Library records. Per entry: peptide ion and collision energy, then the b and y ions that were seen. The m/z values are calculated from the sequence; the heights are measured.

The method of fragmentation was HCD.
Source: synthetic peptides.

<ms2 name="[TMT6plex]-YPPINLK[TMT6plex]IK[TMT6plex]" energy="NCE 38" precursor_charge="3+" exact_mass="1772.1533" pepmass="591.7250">
<peak_list>
  <pt x="376.276" y="14" label="y_1"/>
  <pt x="393.234" y="45" label="b_1"/>
  <pt x="423.812" y="4" label="y_3++"/>
  <pt x="480.355" y="4" label="y_4++"/>
  <pt x="489.360" y="11" label="y_2"/>
  <pt x="490.286" y="4" label="b_2"/>
  <pt x="537.376" y="8" label="y_5++"/>
  <pt x="593.918" y="5" label="y_6++"/>
  <pt x="642.444" y="24" label="y_7++"/>
  <pt x="690.971" y="100" label="y_8++"/>
  <pt x="699.450" y="3" label="b_8++"/>
  <pt x="700.423" y="2" label="b_4"/>
  <pt x="814.466" y="2" label="b_5"/>
  <pt x="846.618" y="3" label="y_3"/>
  <pt x="1073.745" y="2" label="y_5"/>
  <pt x="1283.881" y="2" label="y_7"/>
</peak_list>
</ms2>

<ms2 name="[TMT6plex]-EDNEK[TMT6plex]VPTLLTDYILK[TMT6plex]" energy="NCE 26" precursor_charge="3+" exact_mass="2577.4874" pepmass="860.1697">
<peak_list>
  <pt x="359.213" y="5" label="b_1"/>
  <pt x="376.276" y="35" label="y_1"/>
  <pt x="474.240" y="21" label="b_2"/>
  <pt x="489.360" y="41" label="y_2"/>
  <pt x="537.795" y="17" label="b_5++"/>
  <pt x="587.329" y="100" label="b_6++"/>
  <pt x="602.444" y="19" label="y_3"/>
  <pt x="635.856" y="6" label="b_7++"/>
  <pt x="686.380" y="25" label="b_8++"/>
  <pt x="703.429" y="14" label="y_10++"/>
  <pt x="717.325" y="7" label="b_4"/>
  <pt x="742.922" y="43" label="b_9++"/>
  <pt x="765.507" y="39" label="y_4"/>
  <pt x="799.464" y="72" label="b_10++"/>
  <pt x="849.988" y="29" label="b_11++"/>
  <pt x="880.534" y="19" label="y_5"/>
  <pt x="907.501" y="95" label="b_12++"/>
  <pt x="931.592" y="8" label="y_12++"/>
  <pt x="981.582" y="33" label="y_6"/>
  <pt x="989.033" y="31" label="b_13++"/>
  <pt x="1045.575" y="39" label="b_14++"/>
  <pt x="1053.135" y="22" label="y_14++"/>
  <pt x="1074.583" y="3" label="b_5"/>
  <pt x="1094.666" y="16" label="y_7"/>
  <pt x="1102.117" y="19" label="b_15++"/>
  <pt x="1110.648" y="6" label="y_15++"/>
  <pt x="1173.652" y="14" label="b_6"/>
  <pt x="1207.750" y="5" label="y_8"/>
  <pt x="1405.850" y="29" label="y_10"/>
</peak_list>
</ms2>

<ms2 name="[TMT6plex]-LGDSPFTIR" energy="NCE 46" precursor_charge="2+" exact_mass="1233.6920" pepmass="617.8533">
<peak_list>
  <pt x="175.119" y="82" label="y_1"/>
  <pt x="288.203" y="10" label="y_2"/>
  <pt x="343.254" y="18" label="b_1"/>
  <pt x="389.251" y="6" label="y_3"/>
  <pt x="400.276" y="13" label="b_2"/>
  <pt x="515.303" y="100" label="b_3"/>
  <pt x="536.319" y="3" label="y_4"/>
  <pt x="602.335" y="83" label="b_4"/>
  <pt x="633.372" y="11" label="y_5"/>
  <pt x="699.387" y="5" label="b_5"/>
  <pt x="720.404" y="47" label="y_6"/>
  <pt x="846.456" y="11" label="b_6"/>
  <pt x="892.452" y="4" label="y_8"/>
  <pt x="947.504" y="1" label="b_7"/>
</peak_list>
</ms2>